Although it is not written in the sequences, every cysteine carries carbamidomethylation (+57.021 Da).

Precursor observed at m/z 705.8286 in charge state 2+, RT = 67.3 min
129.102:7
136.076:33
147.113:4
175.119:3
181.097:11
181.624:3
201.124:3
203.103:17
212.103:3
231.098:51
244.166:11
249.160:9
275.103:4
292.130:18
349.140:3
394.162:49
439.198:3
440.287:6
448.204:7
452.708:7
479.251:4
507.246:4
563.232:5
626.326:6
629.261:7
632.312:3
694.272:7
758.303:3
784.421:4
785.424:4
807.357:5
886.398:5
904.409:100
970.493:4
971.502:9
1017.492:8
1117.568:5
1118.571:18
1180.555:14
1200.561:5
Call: TEYIPLMDGDEK
Est. probability: 99%
Elemental formula: C61H95N13O23S
Precursor mass error: +3.0 ppm
Backbone bonds with an ion: 8 of 11
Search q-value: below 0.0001
Neutral mass: 1409.643 Da
Order not fixed by the main ion series: T1-E2, G9-E11
Fragment annotation: {"129.102": "y1-18", "136.076": "Imm-Y", "147.113": "y1", "203.103": "a2", "231.098": "b2", "394.162": "b3", "448.204": "y4", "452.708": "y8^2+", "479.251": "a4", "507.246": "b4", "563.232": "y5", "629.261": "internal PLMDGD", "694.272": "y6", "807.357": "y7", "886.398": "y8-18", "904.409": "y8", "1017.492": "y9", "1180.555": "y10"}

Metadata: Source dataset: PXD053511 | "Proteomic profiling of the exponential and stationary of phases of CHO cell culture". The sample derives from Cricetulus griseus. Recorded for this sample: strain: CHO-K1GS (non-antibody producing); material: cell pellet; medium: CD FortiCHO with 4 mM L-glutamine; treatment: cycloheximide before harvest; dose: 100 µg/ml for 5 min; time: 96 h (exponential phase). Proteins were digested with trypsin. Recorded with HCD fragmentation (instrument: Orbitrap Eclipse).